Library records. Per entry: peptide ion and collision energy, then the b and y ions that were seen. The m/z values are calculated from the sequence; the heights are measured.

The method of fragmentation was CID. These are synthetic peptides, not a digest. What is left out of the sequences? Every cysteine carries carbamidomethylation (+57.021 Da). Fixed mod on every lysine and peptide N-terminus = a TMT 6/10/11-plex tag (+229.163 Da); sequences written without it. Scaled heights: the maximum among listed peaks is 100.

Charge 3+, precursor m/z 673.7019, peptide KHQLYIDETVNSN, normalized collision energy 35
220.093 2 = y2, 334.136 6 = y3, 426.776 1 = b3^2, 433.204 1 = y4
483.318 2 = b4^2, 534.252 1 = y5, 564.850 3 = b5^2, 621.392 7 = b6^2
678.906 7 = b7^2, 743.427 14 = b8^2, 793.951 33 = b9^2, 843.485 100 = b10^2
852.546 1 = b3, 891.405 2 = y8, 900.506 52 = b11^2, 944.022 11 = b12^2

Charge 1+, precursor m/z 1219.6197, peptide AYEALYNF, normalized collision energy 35
464.271 8 = b2, 593.313 37 = b3, 627.314 1 = y5, 664.350 52 = b4
756.356 1 = y6, 777.434 92 = b5, 919.420 3 = y7, 940.498 86 = b6
1054.541 100 = b7

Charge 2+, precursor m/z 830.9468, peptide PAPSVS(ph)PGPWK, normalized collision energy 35
376.276 16 = y1, 398.260 16 = b2, 490.744 1 = y6^2, 562.355 2 = y2
582.345 3 = b4, 583.794 2 = y8^2, 632.320 2 = y9^2, 659.408 13 = y3
667.839 1 = y10^2, 681.413 7 = b5, 716.429 5 = y4, 813.482 100 = y5
848.412 4 = b6, 980.480 3 = y6, 1002.486 4 = b8, 1079.549 1 = y7
1166.581 6 = y8, 1263.634 9 = y9, 1285.618 3 = b10, 1334.671 2 = y10

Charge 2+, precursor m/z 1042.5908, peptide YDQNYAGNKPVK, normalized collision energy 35
376.276 38 = y1, 393.234 10 = b1, 475.344 3 = y2, 508.260 100 = b2
550.863 2 = y6^2, 572.397 83 = y3, 586.382 5 = y7^2, 636.319 13 = b3
667.913 9 = y8^2, 724.935 3 = y9^2, 750.362 36 = b4, 756.896 21 = b9^2
788.964 88 = y10^2, 805.422 8 = b10^2, 846.478 22 = y11^2, 854.957 32 = b11^2
913.425 46 = b5, 929.655 37 = y4, 984.462 50 = b6, 1100.719 56 = y6
1155.527 25 = b8, 1171.756 38 = y7, 1334.820 31 = y8, 1448.863 9 = y9
1512.785 52 = b9, 1576.921 39 = y10, 1609.838 1 = b10, 1691.948 10 = y11
1708.906 19 = b11

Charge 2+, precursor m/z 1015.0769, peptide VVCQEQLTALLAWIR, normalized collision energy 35
288.203 1 = y2, 329.239 34 = b1, 428.307 42 = b2, 474.282 17 = y3
528.832 2 = y9^2, 545.319 27 = y4, 588.338 24 = b3, 658.404 30 = y5
716.396 30 = b4, 771.488 26 = y6, 801.427 2 = y13^2, 842.525 34 = y7
845.439 52 = b5, 850.961 8 = y14^2, 943.572 56 = y8, 973.497 50 = b6
1056.656 32 = y9, 1086.582 41 = b7, 1184.715 58 = y10, 1187.629 27 = b8
1258.666 25 = b9, 1313.758 46 = y11, 1371.750 43 = b10, 1441.816 39 = y12
1484.834 34 = b11, 1555.872 27 = b12, 1601.847 79 = y13, 1700.915 100 = y14
1741.951 4 = b13, 1855.035 9 = b14

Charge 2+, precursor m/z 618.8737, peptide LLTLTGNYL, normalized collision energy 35
295.165 33 = y2, 343.254 22 = b1, 456.338 56 = b2, 466.230 22 = y4
557.386 22 = b3, 567.277 44 = y5, 670.470 78 = b4, 680.361 11 = y6
771.518 67 = b5, 781.409 22 = y7, 828.539 11 = b6, 942.582 100 = b7

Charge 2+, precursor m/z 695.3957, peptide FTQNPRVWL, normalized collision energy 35
318.181 6 = y2, 377.239 25 = b1, 392.727 2 = y6^2, 456.756 3 = y7^2
478.286 19 = b2, 487.274 100 = b6^2, 507.280 5 = y8^2, 536.809 31 = b7^2
573.351 28 = y4, 606.345 33 = b3, 629.848 78 = b8^2, 670.404 50 = y5
720.388 92 = b4, 784.446 20 = y6, 817.441 5 = b5, 912.505 20 = y7
973.542 3 = b6, 1013.553 58 = y8, 1072.610 3 = b7

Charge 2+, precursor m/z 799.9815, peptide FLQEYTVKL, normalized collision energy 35
377.239 28 = b1, 489.360 28 = y2, 490.323 25 = b2, 491.295 4 = y6^2
555.324 2 = y7^2, 588.428 15 = y3, 618.381 22 = b3, 689.476 23 = y4
734.434 100 = b8^2, 747.424 34 = b4, 852.539 35 = y5, 910.487 16 = b5
981.582 26 = y6, 1011.535 15 = b6, 1109.640 32 = y7, 1110.603 26 = b7
1222.724 27 = y8